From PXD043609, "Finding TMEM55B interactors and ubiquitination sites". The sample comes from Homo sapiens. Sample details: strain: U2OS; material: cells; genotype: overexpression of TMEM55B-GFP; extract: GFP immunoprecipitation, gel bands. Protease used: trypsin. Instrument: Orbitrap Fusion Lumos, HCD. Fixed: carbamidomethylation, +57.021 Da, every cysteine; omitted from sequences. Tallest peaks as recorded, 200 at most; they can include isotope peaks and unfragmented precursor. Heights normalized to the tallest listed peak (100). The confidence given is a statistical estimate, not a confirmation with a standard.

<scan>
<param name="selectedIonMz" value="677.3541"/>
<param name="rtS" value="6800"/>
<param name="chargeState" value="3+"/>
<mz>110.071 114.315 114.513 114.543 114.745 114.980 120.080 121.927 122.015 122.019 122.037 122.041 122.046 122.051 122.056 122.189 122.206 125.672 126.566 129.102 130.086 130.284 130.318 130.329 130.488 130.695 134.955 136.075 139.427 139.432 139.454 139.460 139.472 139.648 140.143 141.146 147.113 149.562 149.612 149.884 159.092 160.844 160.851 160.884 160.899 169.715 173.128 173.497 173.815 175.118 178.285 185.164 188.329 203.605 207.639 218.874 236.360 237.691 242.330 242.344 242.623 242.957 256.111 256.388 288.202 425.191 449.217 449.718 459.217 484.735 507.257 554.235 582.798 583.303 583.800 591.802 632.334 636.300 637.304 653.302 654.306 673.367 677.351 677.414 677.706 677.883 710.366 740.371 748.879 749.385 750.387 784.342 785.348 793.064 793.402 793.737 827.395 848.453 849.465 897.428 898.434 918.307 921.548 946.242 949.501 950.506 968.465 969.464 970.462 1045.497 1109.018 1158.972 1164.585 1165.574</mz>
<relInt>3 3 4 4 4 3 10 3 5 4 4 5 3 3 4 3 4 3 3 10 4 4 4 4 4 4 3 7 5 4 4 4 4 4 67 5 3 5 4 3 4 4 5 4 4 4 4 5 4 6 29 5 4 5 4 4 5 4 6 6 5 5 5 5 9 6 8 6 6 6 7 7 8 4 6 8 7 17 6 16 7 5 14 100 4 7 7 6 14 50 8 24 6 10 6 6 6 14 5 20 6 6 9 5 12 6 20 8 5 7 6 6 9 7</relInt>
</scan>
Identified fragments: [(147.113, "y1"), (507.257, "y4"), (636.300, "y5"), (749.385, "y6"), (848.453, "y7"), (949.501, "y8"), (425.191, "b3"), (554.235, "b4"), (653.302, "b5"), (784.342, "b6"), (897.428, "b7"), (449.217, "b7++"), (968.465, "b8"), (484.735, "b8++"), (591.802, "b10++"), (129.102, "y1-H2O"), (130.086, "y1-NH3"), (1164.585, "b10-H2O"), (1165.574, "b10-NH3"), (582.798, "b10-H2O++"), (632.334, "b11-H2O++"), (677.351, "p+++"), (110.071, "H immonium"), (120.080, "F immonium"), (449.718, "b7++ isotope"), (583.303, "b10-H2O++ isotope"), (583.800, "b10-H2O++ 2nd isotope"), (637.304, "y5 isotope"), (654.306, "b5 isotope"), (750.387, "y6 isotope"), (785.348, "b6 isotope"), (898.434, "b7 isotope"), (950.506, "y8 isotope"), (969.464, "b8 isotope"), (970.462, "b8 2nd isotope")]
Best hit: (+26.02)-NFHEVMLALTVLETCVK (tentative)
Measured neutral mass: 2029.040 Da